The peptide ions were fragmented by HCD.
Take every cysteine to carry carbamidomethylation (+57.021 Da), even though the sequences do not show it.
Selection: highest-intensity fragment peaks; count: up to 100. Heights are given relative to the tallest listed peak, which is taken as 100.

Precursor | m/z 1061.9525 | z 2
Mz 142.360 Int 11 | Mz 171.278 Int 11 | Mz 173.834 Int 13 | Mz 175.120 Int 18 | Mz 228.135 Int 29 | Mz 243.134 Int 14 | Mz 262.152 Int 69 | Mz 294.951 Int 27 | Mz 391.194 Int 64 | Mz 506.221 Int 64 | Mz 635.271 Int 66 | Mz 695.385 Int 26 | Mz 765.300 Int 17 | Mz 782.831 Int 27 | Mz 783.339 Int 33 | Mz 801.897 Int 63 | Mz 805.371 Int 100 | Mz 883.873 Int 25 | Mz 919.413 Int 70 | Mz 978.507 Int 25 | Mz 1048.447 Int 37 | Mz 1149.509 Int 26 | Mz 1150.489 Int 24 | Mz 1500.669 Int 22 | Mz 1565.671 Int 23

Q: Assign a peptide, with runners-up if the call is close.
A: GGLESDGPNM(ox)TENGLEDESR [99%]

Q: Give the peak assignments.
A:
y1: 175.120
y2: 262.152
y3: 391.194
y4: 506.221
y5: 635.271
y7: 805.371
y8: 919.413
y9: 1048.447
y10: 1149.509
y14^2+: 782.831
y16^2+: 883.873
b3: 228.135
y14-CH4SO: 1500.669
internal LE: 243.134
y14^2+ 13C: 783.339